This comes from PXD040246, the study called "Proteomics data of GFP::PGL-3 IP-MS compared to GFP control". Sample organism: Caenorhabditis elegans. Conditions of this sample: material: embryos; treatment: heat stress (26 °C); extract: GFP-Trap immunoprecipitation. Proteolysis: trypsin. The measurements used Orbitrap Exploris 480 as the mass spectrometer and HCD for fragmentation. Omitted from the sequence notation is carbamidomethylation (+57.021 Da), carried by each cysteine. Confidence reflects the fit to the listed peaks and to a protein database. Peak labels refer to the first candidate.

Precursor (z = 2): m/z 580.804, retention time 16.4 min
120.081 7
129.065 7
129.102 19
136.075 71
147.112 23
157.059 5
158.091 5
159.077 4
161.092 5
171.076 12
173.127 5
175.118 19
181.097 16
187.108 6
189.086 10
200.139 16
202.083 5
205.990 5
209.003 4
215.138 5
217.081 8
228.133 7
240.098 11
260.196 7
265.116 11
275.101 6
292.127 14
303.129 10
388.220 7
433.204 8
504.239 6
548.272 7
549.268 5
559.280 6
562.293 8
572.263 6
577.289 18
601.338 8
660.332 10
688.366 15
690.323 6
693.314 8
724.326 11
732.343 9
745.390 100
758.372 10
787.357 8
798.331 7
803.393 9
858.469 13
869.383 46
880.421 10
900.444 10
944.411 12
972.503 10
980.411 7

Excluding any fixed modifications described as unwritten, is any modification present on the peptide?
No, none to report.

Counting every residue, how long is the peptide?
11 residues in total.

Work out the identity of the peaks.
175.118: y1 +R
601.338: y5
688.366: y6 +S
745.390: y7 +G
858.469: y8 +I
972.503: y9 +N
189.086: b2 +ST
303.129: b3 +N
158.091: y1-NH3
171.076: b2-H2O
161.092: a2

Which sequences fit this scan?
1. STNIGSAVQQR (confidence 99%)

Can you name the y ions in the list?
y1, y5, y6, y7, y8 and y9.